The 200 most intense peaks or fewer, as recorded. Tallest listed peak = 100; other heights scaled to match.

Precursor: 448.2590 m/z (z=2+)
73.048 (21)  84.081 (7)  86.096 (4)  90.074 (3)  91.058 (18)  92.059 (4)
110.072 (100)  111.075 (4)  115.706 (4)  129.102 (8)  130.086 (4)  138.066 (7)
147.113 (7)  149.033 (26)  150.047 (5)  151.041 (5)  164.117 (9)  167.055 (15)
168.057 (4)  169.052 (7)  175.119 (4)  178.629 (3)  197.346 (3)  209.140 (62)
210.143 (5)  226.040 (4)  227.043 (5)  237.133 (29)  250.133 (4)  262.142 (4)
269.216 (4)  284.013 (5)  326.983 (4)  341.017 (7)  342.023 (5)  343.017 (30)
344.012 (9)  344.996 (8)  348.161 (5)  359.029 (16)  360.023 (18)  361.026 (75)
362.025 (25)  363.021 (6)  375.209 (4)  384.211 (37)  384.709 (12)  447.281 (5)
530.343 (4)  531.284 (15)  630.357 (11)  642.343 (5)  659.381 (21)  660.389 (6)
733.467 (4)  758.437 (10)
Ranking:
1) HVENIRK 0.95
PTMs: none
Molecular formula: C38H66N14O11
Bonds covered: 4 of 6
Protein match: Formate--tetrahydrofolate ligase (fhs, Q04K90)
Protein's organism: Streptococcus pneumoniae
Neutral mass: 894.503 Da
Order not fixed by the main ion series: N4-R6
Annotation:
84.081,K-NH3 immonium
86.096,L/I immonium
110.072,H immonium
111.075,H immonium M+1
129.102,y1-H2O
130.086,y1-NH3
147.113,y1
209.140,a2
210.143,a2 M+1
237.133,b2
348.161,b3-H2O
375.209,b6 2+
530.343,y4
659.381,y5
660.389,y5 M+1
758.437,y6

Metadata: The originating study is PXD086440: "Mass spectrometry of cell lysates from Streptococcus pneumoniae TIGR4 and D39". Species listed for the study: Streptococcus pneumoniae TIGR4 and Streptococcus pneumoniae D39. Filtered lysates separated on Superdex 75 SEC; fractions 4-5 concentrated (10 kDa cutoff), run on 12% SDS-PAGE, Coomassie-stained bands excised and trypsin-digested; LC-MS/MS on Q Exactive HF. Proteins were cut into peptides with trypsin. The data come from Q Exactive HF.